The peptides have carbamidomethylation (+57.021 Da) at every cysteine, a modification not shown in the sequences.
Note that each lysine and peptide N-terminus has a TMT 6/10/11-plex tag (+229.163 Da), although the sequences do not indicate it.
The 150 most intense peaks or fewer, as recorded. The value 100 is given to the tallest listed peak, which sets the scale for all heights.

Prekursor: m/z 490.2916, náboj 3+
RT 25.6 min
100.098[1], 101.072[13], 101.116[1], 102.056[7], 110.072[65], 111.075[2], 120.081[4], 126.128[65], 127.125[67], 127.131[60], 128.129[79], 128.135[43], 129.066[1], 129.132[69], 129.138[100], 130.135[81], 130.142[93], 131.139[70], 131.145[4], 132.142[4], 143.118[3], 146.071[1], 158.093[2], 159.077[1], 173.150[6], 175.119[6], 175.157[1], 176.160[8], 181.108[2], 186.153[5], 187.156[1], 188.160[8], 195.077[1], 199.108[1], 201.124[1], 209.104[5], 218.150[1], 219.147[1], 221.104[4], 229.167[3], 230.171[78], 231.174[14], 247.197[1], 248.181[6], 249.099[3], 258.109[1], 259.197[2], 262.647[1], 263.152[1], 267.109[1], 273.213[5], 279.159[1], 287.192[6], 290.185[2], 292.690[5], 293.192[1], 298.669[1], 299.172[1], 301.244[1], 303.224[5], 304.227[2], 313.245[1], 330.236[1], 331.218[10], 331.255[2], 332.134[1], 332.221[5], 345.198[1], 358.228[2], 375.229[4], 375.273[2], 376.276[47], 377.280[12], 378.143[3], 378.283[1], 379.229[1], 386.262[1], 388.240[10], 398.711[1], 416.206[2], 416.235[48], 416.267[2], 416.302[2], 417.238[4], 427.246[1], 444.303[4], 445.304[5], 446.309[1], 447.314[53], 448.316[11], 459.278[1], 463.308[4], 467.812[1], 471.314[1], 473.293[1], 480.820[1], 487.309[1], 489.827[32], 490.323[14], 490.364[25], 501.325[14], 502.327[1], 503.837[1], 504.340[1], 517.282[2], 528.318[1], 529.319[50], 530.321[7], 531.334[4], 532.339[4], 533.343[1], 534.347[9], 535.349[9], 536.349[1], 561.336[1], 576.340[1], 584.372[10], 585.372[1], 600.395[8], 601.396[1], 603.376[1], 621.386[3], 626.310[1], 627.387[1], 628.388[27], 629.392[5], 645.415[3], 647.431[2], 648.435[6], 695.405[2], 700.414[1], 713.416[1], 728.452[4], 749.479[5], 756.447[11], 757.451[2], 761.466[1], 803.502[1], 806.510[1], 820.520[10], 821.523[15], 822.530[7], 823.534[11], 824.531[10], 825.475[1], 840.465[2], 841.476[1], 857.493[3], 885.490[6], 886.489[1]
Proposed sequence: GELVQEHAK
ID confidence: 0.99
Modified residues: only the fixed ones
Calculated monoisotopic mass: 1467.8451 Da
Precursor mass error: +5.3 ppm
Intensity explained: 79%
Backbone bonds with an ion: 8 of 8
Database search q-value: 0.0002
Organism: Mus musculus
Order not shown by the fragments: none
Peak annotations: 101.072 Q immonium, 102.056 E immonium, 110.072 H immonium, 111.075 H immonium M+1, 126.128 reporter ion, 127.125 reporter ion, 127.131 reporter ion, 128.129 reporter ion, 128.135 reporter ion, 129.132 reporter ion, 129.138 reporter ion, 130.135 reporter ion, 130.142 reporter ion, 131.139 reporter ion, 131.145 reporter ion, 132.142 reporter ion M+1, 181.108 int HA-CO, 209.104 int HA, 230.171 whole tag, 231.174 whole tag M+1, 249.099 int EH-H2O, 258.109 int QE, 259.197 a1, 267.109 int EH, 287.192 b1, 292.690 y3^2+, 293.192 y3^2+ M+1, 376.276 y1, 377.280 y1 M+1, 378.283 y1 M+2, 388.240 a2, 416.235 b2, 417.238 b2 M+1, 447.314 y2, 448.316 y2 M+1, 501.325 a3, 502.327 a3 M+1, 529.319 b3, 530.321 b3 M+1, 584.372 y3, 585.372 y3 M+1, 600.395 a4, 601.396 a4 M+1, 628.388 b4, 629.392 b4 M+1, 695.405 y4-H2O, 713.416 y4, 728.452 a5, 756.447 b5, 757.451 b5 M+1, 857.493 a6, 885.490 b6, 886.489 b6 M+1

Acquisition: Sample organism: Mus musculus. Conditions of this sample: material: skeletal muscle. Protein cleavage by trypsin. Instrument = Q Exactive HF.